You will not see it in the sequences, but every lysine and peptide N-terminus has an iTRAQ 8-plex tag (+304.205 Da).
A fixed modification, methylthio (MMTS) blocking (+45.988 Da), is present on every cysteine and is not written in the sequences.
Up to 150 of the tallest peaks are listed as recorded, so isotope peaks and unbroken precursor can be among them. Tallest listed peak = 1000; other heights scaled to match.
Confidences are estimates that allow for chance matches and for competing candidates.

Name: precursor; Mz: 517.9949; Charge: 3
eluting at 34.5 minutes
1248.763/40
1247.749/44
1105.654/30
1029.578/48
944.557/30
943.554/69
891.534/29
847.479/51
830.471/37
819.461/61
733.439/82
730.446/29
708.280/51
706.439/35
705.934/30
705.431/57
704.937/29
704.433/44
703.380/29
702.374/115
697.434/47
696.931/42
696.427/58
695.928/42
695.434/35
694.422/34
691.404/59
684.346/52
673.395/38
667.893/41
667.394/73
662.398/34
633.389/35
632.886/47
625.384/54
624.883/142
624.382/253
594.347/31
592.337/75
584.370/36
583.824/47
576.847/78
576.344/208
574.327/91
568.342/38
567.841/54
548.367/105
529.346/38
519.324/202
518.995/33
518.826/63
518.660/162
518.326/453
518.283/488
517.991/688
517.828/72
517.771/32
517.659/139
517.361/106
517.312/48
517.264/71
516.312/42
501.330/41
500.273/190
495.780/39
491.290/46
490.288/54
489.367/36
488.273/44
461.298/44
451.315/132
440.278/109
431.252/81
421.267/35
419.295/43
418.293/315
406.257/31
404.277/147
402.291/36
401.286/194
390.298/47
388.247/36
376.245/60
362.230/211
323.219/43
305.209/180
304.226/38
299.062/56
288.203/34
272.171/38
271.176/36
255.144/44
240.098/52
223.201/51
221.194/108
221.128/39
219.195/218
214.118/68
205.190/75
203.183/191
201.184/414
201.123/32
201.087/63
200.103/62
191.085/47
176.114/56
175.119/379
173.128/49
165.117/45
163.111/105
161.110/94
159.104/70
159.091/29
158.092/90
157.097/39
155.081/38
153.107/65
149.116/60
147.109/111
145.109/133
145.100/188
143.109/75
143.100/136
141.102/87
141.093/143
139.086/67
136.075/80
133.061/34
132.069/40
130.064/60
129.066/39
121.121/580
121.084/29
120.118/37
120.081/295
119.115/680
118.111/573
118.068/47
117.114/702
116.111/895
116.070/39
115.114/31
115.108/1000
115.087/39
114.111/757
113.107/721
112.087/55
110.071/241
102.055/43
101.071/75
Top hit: LKGEDLIR, 98%
Mods: only the fixed ones; Molecular formula: C55[13C]14H122N18[15N]2O19; Error: +1.5 ppm; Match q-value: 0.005; Neutral mass: 1550.963 Da; Order taken from the database: G3-E4
Labelled peaks: 175.12 -> y1, 288.20 -> y2, 401.29 -> y3, 516.31 -> y4, 702.37 -> y6, 567.84 -> y7++, 418.29 -> b1, 576.34 -> b5++, 632.89 -> b6++, 158.09 -> y1-NH3, 271.18 -> y2-NH3, 1247.75 -> b6-NH3, 624.38 -> b6-NH3++, 390.30 -> a1, 517.99 -> prec+++, 102.06 -> immonium E, 112.09 -> immonium R-NH3, 305.21 -> intact tag, 113.11 -> reporter ion, 114.11 -> reporter ion, 115.11 -> reporter ion, 115.11 -> reporter ion, 116.11 -> reporter ion, 117.11 -> reporter ion, 118.11 -> reporter ion, 119.12 -> reporter ion, 120.12 -> reporter ion, 121.12 -> reporter ion, 402.29 -> y3 isotope, 419.30 -> b1 isotope, 518.33 -> prec+++ isotope, 518.66 -> prec+++ 2nd isotope, 519.00 -> prec+++ 3rd isotope, 568.34 -> y7++ isotope, 576.85 -> b5++ isotope, 624.88 -> b6-NH3++ isotope, 625.38 -> b6-NH3++ 2nd isotope, 633.39 -> b6++ isotope, 703.38 -> y6 isotope, 1248.76 -> b6-NH3 isotope

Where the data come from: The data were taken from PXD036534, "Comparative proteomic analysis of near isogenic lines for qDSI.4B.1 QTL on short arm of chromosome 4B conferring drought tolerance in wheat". The sample was prepared from Triticum aestivum. The sample: strain: near-isogenic line pair qDSI.4B.1-8; material: flag leaf; time: 7 days after anthesis; fraction: 8. Proteins were proteolysed with trypsin. Instrument for these spectra: Q Exactive HF.